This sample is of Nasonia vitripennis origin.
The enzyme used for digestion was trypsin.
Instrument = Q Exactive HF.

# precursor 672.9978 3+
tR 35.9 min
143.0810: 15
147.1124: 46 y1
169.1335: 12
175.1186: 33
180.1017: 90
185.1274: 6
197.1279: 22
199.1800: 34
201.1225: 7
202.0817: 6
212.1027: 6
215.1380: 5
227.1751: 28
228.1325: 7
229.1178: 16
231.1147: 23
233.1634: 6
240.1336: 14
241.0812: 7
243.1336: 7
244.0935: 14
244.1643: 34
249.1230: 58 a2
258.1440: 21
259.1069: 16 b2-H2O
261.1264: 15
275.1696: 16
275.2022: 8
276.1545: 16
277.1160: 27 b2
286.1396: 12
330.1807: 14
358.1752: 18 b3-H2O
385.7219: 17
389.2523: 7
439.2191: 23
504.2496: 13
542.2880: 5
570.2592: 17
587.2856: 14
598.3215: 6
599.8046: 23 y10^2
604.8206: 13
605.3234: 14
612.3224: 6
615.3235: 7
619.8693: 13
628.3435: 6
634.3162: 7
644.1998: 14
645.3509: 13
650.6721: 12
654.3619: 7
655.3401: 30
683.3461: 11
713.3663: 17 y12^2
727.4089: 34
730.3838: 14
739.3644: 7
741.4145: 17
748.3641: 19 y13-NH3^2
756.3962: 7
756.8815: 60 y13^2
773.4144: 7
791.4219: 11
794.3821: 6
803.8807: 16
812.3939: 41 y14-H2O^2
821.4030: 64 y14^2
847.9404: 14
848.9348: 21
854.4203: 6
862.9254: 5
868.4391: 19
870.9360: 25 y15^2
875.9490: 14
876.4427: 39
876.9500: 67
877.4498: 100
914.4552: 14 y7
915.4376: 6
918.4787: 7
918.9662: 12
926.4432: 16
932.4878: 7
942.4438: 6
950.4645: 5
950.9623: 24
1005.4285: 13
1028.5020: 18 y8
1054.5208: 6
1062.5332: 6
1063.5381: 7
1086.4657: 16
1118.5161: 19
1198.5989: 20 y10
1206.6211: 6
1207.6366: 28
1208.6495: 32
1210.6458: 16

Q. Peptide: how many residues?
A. It contains 17 residues.

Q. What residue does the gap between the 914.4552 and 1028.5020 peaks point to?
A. The spacing comes out at 114.0468. That corresponds to asparagine (N), residue mass 114.0429.

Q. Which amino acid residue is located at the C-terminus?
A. The residue is lysine (K).

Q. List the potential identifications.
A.
- EFVESNLGLNHEQNMKK - 0.99

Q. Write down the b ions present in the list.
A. b2.